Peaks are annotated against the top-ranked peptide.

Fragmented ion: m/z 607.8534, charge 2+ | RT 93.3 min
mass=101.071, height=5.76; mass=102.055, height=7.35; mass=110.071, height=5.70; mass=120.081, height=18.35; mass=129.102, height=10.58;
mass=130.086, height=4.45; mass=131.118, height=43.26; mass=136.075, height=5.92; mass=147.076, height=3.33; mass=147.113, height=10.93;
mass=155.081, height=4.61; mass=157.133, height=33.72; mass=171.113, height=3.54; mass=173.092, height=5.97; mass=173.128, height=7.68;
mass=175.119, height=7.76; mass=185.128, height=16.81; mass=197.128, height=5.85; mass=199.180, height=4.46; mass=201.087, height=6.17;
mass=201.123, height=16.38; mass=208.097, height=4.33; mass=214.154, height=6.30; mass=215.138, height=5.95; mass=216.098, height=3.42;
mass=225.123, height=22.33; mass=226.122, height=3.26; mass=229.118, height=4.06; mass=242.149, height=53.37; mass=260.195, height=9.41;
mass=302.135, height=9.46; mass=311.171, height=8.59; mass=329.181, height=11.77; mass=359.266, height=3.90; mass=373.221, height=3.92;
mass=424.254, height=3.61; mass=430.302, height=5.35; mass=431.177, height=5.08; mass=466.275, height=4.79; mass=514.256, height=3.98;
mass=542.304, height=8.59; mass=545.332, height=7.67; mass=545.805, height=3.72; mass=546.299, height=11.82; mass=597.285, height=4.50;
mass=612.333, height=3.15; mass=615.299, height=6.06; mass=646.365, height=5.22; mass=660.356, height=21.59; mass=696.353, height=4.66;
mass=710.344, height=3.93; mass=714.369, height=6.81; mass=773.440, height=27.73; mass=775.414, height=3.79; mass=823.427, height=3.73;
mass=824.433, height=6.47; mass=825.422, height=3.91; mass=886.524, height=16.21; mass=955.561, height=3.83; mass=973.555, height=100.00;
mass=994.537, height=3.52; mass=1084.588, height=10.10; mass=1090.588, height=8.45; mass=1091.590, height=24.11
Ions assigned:
mz,ion
147.113,y1
260.195,y2
359.266,y3
430.302,y4
545.332,y5
660.356,y6
773.440,y7
886.524,y8
973.555,y9
242.149,b2
329.181,b3
129.102,y1-H2O
130.086,y1-NH3
1084.588,y10-NH3
542.304,y10-H2O++
225.123,b2-NH3
311.171,b3-H2O
424.254,b4-H2O
214.154,a2
171.113,internal-AV
173.128,internal-SL-CO
201.123,internal-SL
216.098,internal-QS
229.118,internal-ID
101.071,imm. Q
Best hit: LQSLIDDAVLK [99%]
Modifications: none
Theoretical neutral mass: 1213.6918 Da
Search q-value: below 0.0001
Measured neutral mass: 1213.692 Da
Residues whose order the peaks leave open: L1-Q2
Another precursor seems to contribute: ALETAEIPGIIEDYRK, charge 3, m/z 606.66; its peaks: b2 185.128, y3 466.275, b6 615.299, y5 710.344, y6 823.427, y9 1090.588

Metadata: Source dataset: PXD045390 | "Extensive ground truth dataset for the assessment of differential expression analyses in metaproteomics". The proteins underwent trypsin digestion. Fragment spectra were generated by HCD and measured on Orbitrap Exploris 480.